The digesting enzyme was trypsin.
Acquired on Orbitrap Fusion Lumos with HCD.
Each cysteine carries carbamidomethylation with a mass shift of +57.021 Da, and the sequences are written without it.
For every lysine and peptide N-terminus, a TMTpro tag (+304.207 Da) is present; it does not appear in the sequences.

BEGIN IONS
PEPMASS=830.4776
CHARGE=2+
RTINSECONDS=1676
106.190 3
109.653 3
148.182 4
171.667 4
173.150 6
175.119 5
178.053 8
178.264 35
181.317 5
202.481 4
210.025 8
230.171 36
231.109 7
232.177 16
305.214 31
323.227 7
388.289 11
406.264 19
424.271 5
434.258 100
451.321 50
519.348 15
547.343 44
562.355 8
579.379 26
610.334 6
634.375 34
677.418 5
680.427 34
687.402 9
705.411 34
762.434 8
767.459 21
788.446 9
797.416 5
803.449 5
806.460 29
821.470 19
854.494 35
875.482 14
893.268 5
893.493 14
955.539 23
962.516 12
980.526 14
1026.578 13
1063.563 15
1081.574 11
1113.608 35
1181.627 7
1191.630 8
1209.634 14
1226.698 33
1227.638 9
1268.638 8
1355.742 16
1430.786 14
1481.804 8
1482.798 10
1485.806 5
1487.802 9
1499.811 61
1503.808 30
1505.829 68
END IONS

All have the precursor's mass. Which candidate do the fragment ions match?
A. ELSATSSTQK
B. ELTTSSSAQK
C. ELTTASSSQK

ELSATSSTQK, choice A. Compare the matched b and y ions: 18 for A, 8 for B and 8 for C.

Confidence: near certain, 99%
Assignments: [(305.214, "intact tag"), (406.264, "a1"), (434.258, "b1"), (451.321, "y1"), (519.348, "a2"), (547.343, "b2"), (562.355, "y2-NH3"), (579.379, "y2"), (634.375, "b3"), (677.418, "a4"), (680.427, "y3"), (687.402, "b4-H2O"), (705.411, "b4"), (767.459, "y4"), (788.446, "b5-H2O"), (806.460, "b5"), (821.470, "precursor-H2O++"), (854.494, "y5"), (875.482, "b6-H2O"), (893.493, "b6"), (955.539, "y6"), (962.516, "b7-H2O"), (980.526, "b7"), (1026.578, "y7"), (1063.563, "b8-H2O"), (1081.574, "b8"), (1113.608, "y8"), (1191.630, "b9-H2O"), (1209.634, "b9"), (1226.698, "y9")]